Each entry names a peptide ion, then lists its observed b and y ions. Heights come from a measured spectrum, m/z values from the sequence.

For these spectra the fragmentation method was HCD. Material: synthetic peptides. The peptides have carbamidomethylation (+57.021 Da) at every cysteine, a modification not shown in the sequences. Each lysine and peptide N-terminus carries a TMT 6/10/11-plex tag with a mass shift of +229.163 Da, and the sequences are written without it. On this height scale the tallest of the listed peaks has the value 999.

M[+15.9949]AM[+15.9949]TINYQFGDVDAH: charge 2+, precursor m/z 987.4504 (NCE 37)
• 156.08 Th / 999 y1
• 227.11 Th / 380 y2
• 342.14 Th / 210 y3
• 377.21 Th / 70 b1
• 441.21 Th / 90 y4
• 448.24 Th / 40 b2
• 556.24 Th / 30 y5
• 613.26 Th / 80 y6
• 696.33 Th / 60 b4
• 760.33 Th / 70 y7
• 809.41 Th / 40 b5
• 923.45 Th / 90 b6
• 1051.45 Th / 20 y9
• 1165.49 Th / 10 y10
• 1278.57 Th / 20 y11

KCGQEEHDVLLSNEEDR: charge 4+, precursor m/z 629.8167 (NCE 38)
• 175.12 Th / 180 y1
• 290.15 Th / 50 y2
• 294.22 Th / 10 b1++
• 374.23 Th / 20 b2++
• 419.19 Th / 30 y3
• 443.23 Th / 160 b7+++
• 466.77 Th / 50 b4++
• 481.57 Th / 999 b8+++
• 514.60 Th / 120 b9+++
• 531.29 Th / 170 b5++
• 548.23 Th / 10 y4
• 552.29 Th / 20 b10+++
• 587.43 Th / 10 b1
• 595.82 Th / 460 b6++
• 662.27 Th / 50 y5
• 664.35 Th / 40 b7++
• 721.86 Th / 200 b8++
• 749.31 Th / 240 y6
• 771.39 Th / 30 b9++
• 827.93 Th / 10 b10++
• 862.39 Th / 160 y7
• 975.47 Th / 120 y8
• 1074.54 Th / 40 y9
• 1189.57 Th / 20 y10

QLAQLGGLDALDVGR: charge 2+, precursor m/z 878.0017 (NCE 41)
• 175.12 Th / 300 y1
• 232.14 Th / 100 y2
• 331.21 Th / 999 y3
• 358.23 Th / 699 b1
• 446.24 Th / 70 y4
• 471.31 Th / 320 b2
• 542.35 Th / 280 b3
• 630.36 Th / 400 y6
• 670.41 Th / 270 b4
• 745.38 Th / 30 y7
• 783.49 Th / 70 b5
• 840.51 Th / 40 b6
• 897.54 Th / 70 b7
• 915.49 Th / 20 y9
• 972.51 Th / 70 y10
• 1010.62 Th / 10 b8
• 1085.59 Th / 40 y11
• 1125.65 Th / 40 b9
• 1213.65 Th / 20 y12
• 1284.69 Th / 50 y13
• 1397.77 Th / 30 y14
• 1424.79 Th / 10 b12

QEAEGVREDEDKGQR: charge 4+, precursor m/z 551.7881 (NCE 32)
• 175.12 Th / 125 y1
• 359.23 Th / 874 y4++
• 416.75 Th / 125 y5++
• 481.27 Th / 500 y6++
• 487.27 Th / 250 b2
• 506.60 Th / 999 y11+++
• 558.31 Th / 125 b3
• 573.29 Th / 375 y13+++
• 603.30 Th / 125 y8++
• 615.65 Th / 250 b12+++
• 622.31 Th / 500 b9++
• 634.66 Th / 125 b13+++
• 677.34 Th / 500 b14+++
• 686.83 Th / 125 b10++
• 687.35 Th / 375 b4
• 744.34 Th / 749 b11++

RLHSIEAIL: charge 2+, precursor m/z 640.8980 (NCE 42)
• 132.10 Th / 20 y1
• 245.19 Th / 30 y2
• 362.23 Th / 180 b4++
• 386.27 Th / 50 b1
• 418.77 Th / 160 b5++
• 483.29 Th / 999 b6++
• 499.36 Th / 20 b2
• 518.81 Th / 260 b7++
• 575.35 Th / 10 b8++
• 636.41 Th / 20 b3
• 723.45 Th / 40 b4
• 836.53 Th / 10 b5
• 965.57 Th / 150 b6
• 1036.61 Th / 40 b7

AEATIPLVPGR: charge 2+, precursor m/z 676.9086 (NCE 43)
• 175.12 Th / 529 y1
• 232.14 Th / 40 y2
• 301.21 Th / 310 b1
• 329.19 Th / 819 y3
• 428.26 Th / 130 y4
• 430.25 Th / 460 b2
• 501.29 Th / 360 b3
• 541.35 Th / 20 y5
• 602.33 Th / 999 b4
• 638.40 Th / 460 y6
• 715.42 Th / 749 b5
• 751.48 Th / 80 y7
• 812.47 Th / 70 b6
• 852.53 Th / 80 y8
• 923.57 Th / 160 y9
• 925.56 Th / 120 b7
• 1024.62 Th / 30 b8
• 1052.61 Th / 90 y10

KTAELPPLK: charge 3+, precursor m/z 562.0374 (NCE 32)
• 293.71 Th / 120 y3++
• 294.22 Th / 40 b1++
• 342.24 Th / 779 y4++
• 344.74 Th / 40 b2++
• 376.28 Th / 100 y1
• 380.26 Th / 80 b3++
• 444.78 Th / 729 b4++
• 489.36 Th / 60 y2
• 501.32 Th / 999 b5++
• 549.85 Th / 260 b6++
• 586.41 Th / 470 y3
• 587.43 Th / 130 b1
• 654.92 Th / 20 b8++
• 683.47 Th / 629 y4
• 759.51 Th / 10 b3
• 796.55 Th / 60 y5
• 888.56 Th / 130 b4
• 925.59 Th / 20 y6
• 1001.64 Th / 220 b5
• 1097.68 Th / 10 y8